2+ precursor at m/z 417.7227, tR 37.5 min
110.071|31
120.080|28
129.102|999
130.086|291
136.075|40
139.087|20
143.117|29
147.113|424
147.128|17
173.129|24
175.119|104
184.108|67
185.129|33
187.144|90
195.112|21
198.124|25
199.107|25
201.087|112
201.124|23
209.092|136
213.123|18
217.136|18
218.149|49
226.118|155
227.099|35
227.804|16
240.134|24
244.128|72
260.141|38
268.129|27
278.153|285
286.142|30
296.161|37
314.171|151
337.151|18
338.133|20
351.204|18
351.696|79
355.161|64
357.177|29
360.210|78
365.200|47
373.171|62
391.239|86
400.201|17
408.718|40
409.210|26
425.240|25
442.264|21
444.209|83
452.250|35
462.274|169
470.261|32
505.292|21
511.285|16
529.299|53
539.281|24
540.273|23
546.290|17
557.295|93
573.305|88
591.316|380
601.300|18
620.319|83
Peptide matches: {"DKEALMK": "almost certain"}
Mods: none; Formula: C35H63N9O12S; Explained intensity: 76%; Backbone bonds with an ion: 6 of 6; Taxon: Mus musculus; Precursor neutral mass: 833.431 Da; Residues the ladder does not order: none
Assigned peaks: {"129.102": "y1-H2O", "130.086": "y1-NH3", "147.113": "y1", "185.129": "int(AL)", "201.087": "int(EA)", "226.118": "b2-H2O", "227.099": "b2-NH3", "244.128": "b2", "260.141": "y2-H2O", "278.153": "y2", "296.161": "y5(2+)", "314.171": "int(EAL)", "351.204": "y6-H2O(2+)", "351.696": "y6-NH3(2+)", "355.161": "b3-H2O", "360.210": "y6(2+)", "373.171": "b3", "391.239": "y3", "408.718": "p-H2O(2+)", "409.210": "p-NH3(2+)", "442.264": "int(KEAL)", "444.209": "b4", "462.274": "y4", "529.299": "a5", "539.281": "b5-H2O", "557.295": "b5", "573.305": "y5-H2O", "591.316": "y5"}

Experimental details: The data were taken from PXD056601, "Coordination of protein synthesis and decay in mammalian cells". Sampled organism(s): Mus musculus. The proteins underwent trypsin digestion. Precursors were fragmented using HCD; instrument: Orbitrap Exploris 480.